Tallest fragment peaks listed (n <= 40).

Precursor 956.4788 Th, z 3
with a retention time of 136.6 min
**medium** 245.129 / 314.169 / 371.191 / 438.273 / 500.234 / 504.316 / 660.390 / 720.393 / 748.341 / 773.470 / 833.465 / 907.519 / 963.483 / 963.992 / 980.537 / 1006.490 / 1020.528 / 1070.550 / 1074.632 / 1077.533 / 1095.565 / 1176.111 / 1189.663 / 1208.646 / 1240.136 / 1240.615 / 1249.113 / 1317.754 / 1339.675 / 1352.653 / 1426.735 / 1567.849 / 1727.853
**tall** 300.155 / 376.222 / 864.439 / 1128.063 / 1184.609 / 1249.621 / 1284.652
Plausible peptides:
1. DAIAELDTLNEDSYKDSTLIMQLLR, 0.99
PTMs: none; Calculated monoisotopic mass: 2866.4270 Da; Mass error: -4.3 ppm; Measured neutral mass: 2866.415 Da; Termini: one end was not made by the enzyme
Peak assignments:
- y5, 660.390
- y6, 773.470
- y9, 1074.632
- y10, 1189.663
- y11, 1317.754
- y13, 1567.849
- y16^2, 963.483
- y18^2, 1070.550
- y19^2, 1128.063
- y20^2, 1184.609
- y22^2, 1284.652
- b3, 300.155
- b4, 371.191
- b5, 500.234
- y21-NH3^2, 1240.615
- internal IM, 245.129
- internal IAE, 314.169
- y16^2 13C, 963.992

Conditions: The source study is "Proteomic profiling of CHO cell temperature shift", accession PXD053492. The sample was obtained from Cricetulus griseus. Experimental condition: strain: CHO-K1 (monoclonal antibody producing); material: cells; medium: SFM-II; treatment: temperature shift to 31 °C. Digested with trypsin. Measured on Orbitrap Eclipse (HCD).